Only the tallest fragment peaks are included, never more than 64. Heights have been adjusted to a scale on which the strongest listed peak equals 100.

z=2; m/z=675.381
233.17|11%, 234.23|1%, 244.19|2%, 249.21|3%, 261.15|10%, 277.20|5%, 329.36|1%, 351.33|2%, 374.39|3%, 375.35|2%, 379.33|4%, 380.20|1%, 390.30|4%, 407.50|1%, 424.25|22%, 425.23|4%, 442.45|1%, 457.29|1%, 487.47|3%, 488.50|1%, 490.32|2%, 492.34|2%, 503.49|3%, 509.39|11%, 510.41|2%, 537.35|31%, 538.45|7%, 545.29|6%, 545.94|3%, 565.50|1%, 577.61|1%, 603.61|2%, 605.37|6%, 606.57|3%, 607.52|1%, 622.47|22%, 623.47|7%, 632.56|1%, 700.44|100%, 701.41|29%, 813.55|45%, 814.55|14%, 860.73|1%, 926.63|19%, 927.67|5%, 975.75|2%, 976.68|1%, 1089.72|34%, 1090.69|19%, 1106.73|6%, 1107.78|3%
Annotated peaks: 233.17 -> a2; 261.15 -> b2; 424.25 -> b3; 425.23 -> b3 isotope; 490.32 -> y4; 509.39 -> a4; 537.35 -> b4; 538.45 -> b4 isotope; 545.29 -> y9^2; 622.47 -> a5; 700.44 -> y6; 701.41 -> y6 isotope; 813.55 -> y7; 814.55 -> y7 isotope; 926.63 -> y8; 927.67 -> y8 isotope; 1089.72 -> y9; 1090.69 -> y9 isotope; 1106.73 -> b9; 1107.78 -> b9 isotope
Peptide: FIYLLPLDMPK
Probability: 0.99
Formula: C67H104N12O15S | Monoisotopic mass: 1348.7465 Da | Intensity explained: 85% | Neutral mass: 1348.747 Da | Residues the ladder does not order: F1-I2, P6-L7, D8-M9, P10-K11

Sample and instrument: Species in the dataset: Mesomycoplasma hyopneumoniae 232 and Mycoplasma feriruminatoris. Experimental condition: strain: 232; material: cells; medium: Hayflick medium without glucose with 0.5% sodium pyruvate; time: 48 h growth. The protein sample was treated with trypsin for digestion. MS instrument: LTQ Orbitrap Velos | fragmentation: CID. Fragment m/z values are accurate only to about 0.5.